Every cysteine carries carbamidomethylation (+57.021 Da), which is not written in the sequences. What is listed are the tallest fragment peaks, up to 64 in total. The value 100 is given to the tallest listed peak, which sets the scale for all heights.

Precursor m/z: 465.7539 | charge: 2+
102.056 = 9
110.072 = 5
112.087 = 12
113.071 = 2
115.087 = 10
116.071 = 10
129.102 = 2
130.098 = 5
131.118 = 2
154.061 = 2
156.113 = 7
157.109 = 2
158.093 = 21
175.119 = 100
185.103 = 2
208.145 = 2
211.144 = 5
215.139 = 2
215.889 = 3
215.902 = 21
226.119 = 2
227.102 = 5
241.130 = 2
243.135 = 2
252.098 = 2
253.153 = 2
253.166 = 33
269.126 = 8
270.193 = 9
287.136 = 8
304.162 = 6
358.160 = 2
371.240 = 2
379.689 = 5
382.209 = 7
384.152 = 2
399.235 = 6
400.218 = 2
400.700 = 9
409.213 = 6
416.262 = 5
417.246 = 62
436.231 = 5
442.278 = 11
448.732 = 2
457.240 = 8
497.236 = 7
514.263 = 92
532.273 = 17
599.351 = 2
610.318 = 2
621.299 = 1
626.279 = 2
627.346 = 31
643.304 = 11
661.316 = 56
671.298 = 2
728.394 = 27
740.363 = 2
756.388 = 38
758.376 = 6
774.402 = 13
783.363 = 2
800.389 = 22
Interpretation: LREDLER (0.90)
Modified residues: none
Monoisotopic mass: 929.4930 Da
Mass error: +0.2 ppm
Order not shown by the fragments: none
Explained peaks: 102.056 imm. E | 112.087 imm. R-NH3 | 157.109 y1-H2O | 158.093 y1-NH3 | 175.119 y1 | 215.139 internal-LE-CO | 243.135 internal-LE | 253.166 b2-NH3 | 270.193 b2 | 287.136 y2-NH3 | 304.162 y2 | 358.160 internal-EDL | 371.240 a3 | 382.209 b3-NH3 | 399.235 b3 | 400.218 y3-NH3 | 400.700 y6-NH3^2 | 409.213 y6^2 | 417.246 y3 | 457.240 parent-NH3^2 | 497.236 b4-NH3 | 514.263 b4 | 532.273 y4 | 599.351 a5 | 610.318 b5-NH3 | 627.346 b5 | 643.304 y5-H2O | 661.316 y5 | 728.394 a6 | 756.388 b6 | 800.389 y6-NH3

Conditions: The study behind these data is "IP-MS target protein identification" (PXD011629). Recorded for this sample: material: SDS-PAGE gel band of immunoprecipitate; treatment: immunoprecipitation with monoclonal antibody; extract: antibody pull-down, in-gel digest. Enzymatic digestion was performed using trypsin. Ions fragmented via HCD.